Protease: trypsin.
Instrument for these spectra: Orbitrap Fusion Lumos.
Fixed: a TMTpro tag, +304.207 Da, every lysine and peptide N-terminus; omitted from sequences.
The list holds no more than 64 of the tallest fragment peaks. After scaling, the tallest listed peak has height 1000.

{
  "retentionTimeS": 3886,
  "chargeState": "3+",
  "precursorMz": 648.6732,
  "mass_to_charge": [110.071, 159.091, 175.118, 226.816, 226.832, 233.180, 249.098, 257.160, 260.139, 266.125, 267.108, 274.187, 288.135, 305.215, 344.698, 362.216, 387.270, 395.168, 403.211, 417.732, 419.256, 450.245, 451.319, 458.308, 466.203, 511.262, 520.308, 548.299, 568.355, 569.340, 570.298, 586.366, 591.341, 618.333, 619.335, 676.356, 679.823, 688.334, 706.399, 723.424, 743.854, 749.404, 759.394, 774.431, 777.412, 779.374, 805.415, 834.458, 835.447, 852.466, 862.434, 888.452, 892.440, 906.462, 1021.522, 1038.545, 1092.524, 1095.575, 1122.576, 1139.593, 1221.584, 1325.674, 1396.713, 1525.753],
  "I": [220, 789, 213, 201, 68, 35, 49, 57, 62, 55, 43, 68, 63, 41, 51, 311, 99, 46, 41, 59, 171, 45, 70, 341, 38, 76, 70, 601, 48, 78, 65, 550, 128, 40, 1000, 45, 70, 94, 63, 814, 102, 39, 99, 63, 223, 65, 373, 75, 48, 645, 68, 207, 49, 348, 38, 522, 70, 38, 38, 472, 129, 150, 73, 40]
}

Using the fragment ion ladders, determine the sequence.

In neutral form, the 3+ precursor at m/z 648.6732 has a mass of 1942.998 Da.

y series, C-terminal residue first, counted from water plus a proton (19.018):
y1 175.118: +156.100 = R
y2 274.187: +99.069 = V
y3 387.270: +113.083 = L/I
y4 458.308: +71.038 = A
y5 586.366: +128.058 = Q
y6 723.424: +137.058 = H
y7 852.466: +129.042 = E
y8 1038.545: +186.079 = W
y9 1139.593: +101.048 = T
y10 1325.674: +186.081 = W
y11 1396.713: +71.039 = A
y12 1525.753: +129.040 = E
Gap between the last y ion and the whole peptide (MH+): 418.25 = N with the terminal +304.21

b ladder (N-terminus first), start = proton (1.007):
b1 419.256: +418.249 = N with the terminal +304.21
b2 548.299: +129.043 = E
b3 619.335: +71.036 = A
b4 805.415: +186.080 = W
b5 906.462: +101.047 = T
b7 1221.584: +315.122 = possibly E + W (order not shown)

Match: NEAWTWEHQALVR, calculated mass 1942.997 Da. The ladders do not distinguish L from I.

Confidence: 0.99
Ions assigned:
* 619.335 = b3
* 723.424 = y6
* 159.091 = W immonium
* 852.466 = y7
* 548.299 = b2
* 586.366 = y5
* 1038.545 = y8
* 1139.593 = y9
* 805.415 = b4
* 906.462 = b5
* 458.308 = y4
* 362.216 = y6++
* 110.071 = H immonium
* 175.118 = y1
* 888.452 = b5-H2O
* 419.256 = b1
* 1325.674 = y10
* 1221.584 = b7
* 591.341 = a3
* 743.854 = b9++
* 387.270 = y3
* 569.340 = y5-NH3
* 511.262 = y8-NH3++
* 834.458 = y7-H2O
* 1396.713 = y11
* 679.823 = b8++
* 520.308 = a2
* 274.187 = y2
* 779.374 = b10++
* 570.298 = y9++
* 706.399 = y6-NH3
* 288.135 = WT internal
* 260.139 = WT-CO internal
* 417.732 = y7-H2O++
* 257.160 = y2-NH3
* 266.125 = HQ internal
* 249.098 = EH-H2O internal
* 835.447 = y7-NH3
* 395.168 = EHQ internal
* 450.245 = HQAL internal
* 267.108 = EH internal
* 305.215 = intact tag
* 1525.753 = y12
* 1021.522 = y8-NH3
* 1122.576 = y9-NH3
* 466.203 = EHQA internal